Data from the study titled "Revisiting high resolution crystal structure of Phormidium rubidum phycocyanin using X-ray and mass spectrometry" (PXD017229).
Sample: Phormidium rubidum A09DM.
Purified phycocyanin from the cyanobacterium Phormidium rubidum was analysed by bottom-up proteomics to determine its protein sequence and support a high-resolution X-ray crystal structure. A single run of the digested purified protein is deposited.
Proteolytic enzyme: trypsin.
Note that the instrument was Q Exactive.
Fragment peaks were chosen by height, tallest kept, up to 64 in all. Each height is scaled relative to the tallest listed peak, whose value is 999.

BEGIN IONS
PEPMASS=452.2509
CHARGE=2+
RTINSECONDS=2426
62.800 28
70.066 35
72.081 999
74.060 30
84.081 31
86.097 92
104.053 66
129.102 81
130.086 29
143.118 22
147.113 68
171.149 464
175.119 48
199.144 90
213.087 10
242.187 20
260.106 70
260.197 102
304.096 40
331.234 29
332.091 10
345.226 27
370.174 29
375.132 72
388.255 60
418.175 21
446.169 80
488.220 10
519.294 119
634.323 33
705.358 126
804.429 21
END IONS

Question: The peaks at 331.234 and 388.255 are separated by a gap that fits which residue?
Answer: The difference is 57.021, which corresponds to glycine (G), residue mass 57.021.

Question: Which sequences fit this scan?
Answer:
* VVADMGALK: confident, 99%

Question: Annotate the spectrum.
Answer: {"imm. V": 72.081, "imm. K-NH3": 84.081, "imm. L/I": 86.097, "imm. M": 104.053, "y1-H2O+": 129.102, "y1-NH3+": 130.086, "y1+": 147.113, "a2+": 171.149, "b2+": 199.144, "a3+": 242.187, "MGA internal": 260.106, "y2+": 260.197, "DMG internal": 304.096, "y3+": 331.234, "ADMG internal": 375.132, "y4+": 388.255, "y5+": 519.294, "y6+": 634.323, "y7+": 705.358, "y8+": 804.429}

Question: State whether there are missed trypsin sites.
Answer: Count: 0.

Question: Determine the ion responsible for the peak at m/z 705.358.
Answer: mz=705.358; ion=y7+; description=the last 7 residues (ADMGALK), charge 1+